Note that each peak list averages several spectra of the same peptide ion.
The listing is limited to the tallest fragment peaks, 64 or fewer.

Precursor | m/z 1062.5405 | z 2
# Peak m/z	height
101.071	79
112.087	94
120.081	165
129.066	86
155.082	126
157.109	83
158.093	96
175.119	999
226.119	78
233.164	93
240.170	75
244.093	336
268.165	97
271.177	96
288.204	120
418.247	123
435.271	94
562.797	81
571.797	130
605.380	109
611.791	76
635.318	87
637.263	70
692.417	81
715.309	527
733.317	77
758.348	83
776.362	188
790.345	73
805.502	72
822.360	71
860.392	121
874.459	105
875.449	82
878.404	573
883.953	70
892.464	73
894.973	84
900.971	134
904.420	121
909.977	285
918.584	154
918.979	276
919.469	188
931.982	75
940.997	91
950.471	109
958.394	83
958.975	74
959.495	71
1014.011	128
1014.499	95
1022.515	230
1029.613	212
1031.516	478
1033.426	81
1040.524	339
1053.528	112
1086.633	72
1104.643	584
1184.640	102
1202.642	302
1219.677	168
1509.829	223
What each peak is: a2 at 101.07, imm(R-NH3) at 112.09, imm(F) at 120.08, b2 at 129.07, y1-H2O at 157.11, y1-NH3 at 158.09, y1 at 175.12, internal APG at 226.12, b3 at 244.09, internal PGI at 268.17, y2-NH3 at 271.18, y2 at 288.20, y3-NH3 at 418.25, y3 at 435.27, y5 at 605.38, b8-H2O at 635.32, y6 at 692.42, y7 at 805.50, y8 at 918.58, y18++ at 941.00, y9-H2O at 1029.61, prec-H2O++ at 1053.53, y10-H2O at 1086.63, y10 at 1104.64
ID: GADAPGIALTDGEILSGIFLR, carrying a potassium ion in place of a proton (+37.956 Da) at an undetermined site - 99%

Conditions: The sample under study is from Escherichia coli. Fragmentation by HCD.